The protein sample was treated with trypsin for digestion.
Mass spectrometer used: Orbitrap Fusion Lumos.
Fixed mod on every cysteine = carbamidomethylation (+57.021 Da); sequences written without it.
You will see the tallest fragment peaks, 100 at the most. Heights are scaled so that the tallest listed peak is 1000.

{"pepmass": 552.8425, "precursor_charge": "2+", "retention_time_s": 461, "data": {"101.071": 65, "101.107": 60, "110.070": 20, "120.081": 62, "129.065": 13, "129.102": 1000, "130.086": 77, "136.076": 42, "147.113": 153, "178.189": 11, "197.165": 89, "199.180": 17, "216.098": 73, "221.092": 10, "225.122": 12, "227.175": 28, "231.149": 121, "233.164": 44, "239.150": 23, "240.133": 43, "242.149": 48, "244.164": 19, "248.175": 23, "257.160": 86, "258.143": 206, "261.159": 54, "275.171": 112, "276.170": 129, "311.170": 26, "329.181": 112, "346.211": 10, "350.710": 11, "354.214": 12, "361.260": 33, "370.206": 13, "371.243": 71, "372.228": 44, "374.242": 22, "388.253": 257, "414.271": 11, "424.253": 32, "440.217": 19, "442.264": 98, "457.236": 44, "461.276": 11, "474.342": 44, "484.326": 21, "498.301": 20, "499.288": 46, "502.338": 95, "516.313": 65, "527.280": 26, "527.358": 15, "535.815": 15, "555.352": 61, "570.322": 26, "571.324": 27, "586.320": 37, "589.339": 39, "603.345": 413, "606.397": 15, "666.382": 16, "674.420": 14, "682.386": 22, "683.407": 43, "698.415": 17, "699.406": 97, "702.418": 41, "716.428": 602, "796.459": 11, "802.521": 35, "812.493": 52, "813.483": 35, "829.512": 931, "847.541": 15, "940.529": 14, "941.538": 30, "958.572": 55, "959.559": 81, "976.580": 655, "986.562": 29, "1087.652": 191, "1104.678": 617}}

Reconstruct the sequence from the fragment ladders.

The precursor's neutral mass is 1103.670 Da, given m/z 552.8425 and charge 2+.

y ions in order from the C-terminus, measured from water plus a proton (19.018):
y1 147.113: +128.095 = K
y2 275.171: +128.058 = Q
y3 388.253: +113.082 = L/I
y4 516.313: +128.060 = Q
y5 603.345: +87.032 = S
y6 716.428: +113.083 = L/I
y7 829.512: +113.084 = L/I
y8 976.580: +147.068 = F
Last y ion to MH+: 128.10 = K

Beginning at a proton (1.007), read the b ions from the N-terminus:
b2 276.170: +275.163 = a gap consistent with F + K
b4 502.338: +226.168 = perhaps L/I + L/I
b(n) 958.572: +456.234 = a gap of unknown composition
Interval from the last b ion to the full peptide (MH+ less H2O): 128.10 = K

The peptide matched here is KFLLSQLQK; its mass is calculated as 1103.670 Da. The ladders do not distinguish L from I.

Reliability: almost certain, 99%
Peak labels: imm Q 101.071 | a(1)+ 101.107 | imm F 120.081 | y(1)-H2O+ 129.102 | y(1)-NH3+ 130.086 | y(1)+ 147.113 | internal LL-CO 199.180 | internal SQ 216.098 | internal LL 227.175 | internal FL-CO 233.164 | internal QL 242.149 | a(2)+ 248.175 | y(2)-H2O+ 257.160 | y(2)-NH3+ 258.143 | internal FL 261.159 | y(2)+ 275.171 | b(2)+ 276.170 | internal LSQ-H2O 311.170 | internal LSQ 329.181 | a(3)+ 361.260 | internal QLQ 370.206 | b(3)-H2O+ 371.243 | b(3)-NH3+ 372.228 | internal FLL 374.242 | y(3)+ 388.253 | internal LLSQ 442.264 | internal SQLQ 457.236 | internal FLLS 461.276 | a(4)+ 474.342 | b(4)-H2O+ 484.326 | y(4)-H2O+ 498.301 | y(4)-NH3+ 499.288 | b(4)+ 502.338 | y(4)+ 516.313 | y(5)-NH3+ 586.320 | y(5)+ 603.345 | y(6)-H2O+ 698.415 | y(6)+ 716.428 | b(7)-NH3+ 813.483 | y(7)+ 829.512 | b(8)-NH3+ 941.538 | b(8)+ 958.572 | y(8)-NH3+ 959.559 | y(8)+ 976.580 | prec+ 1104.678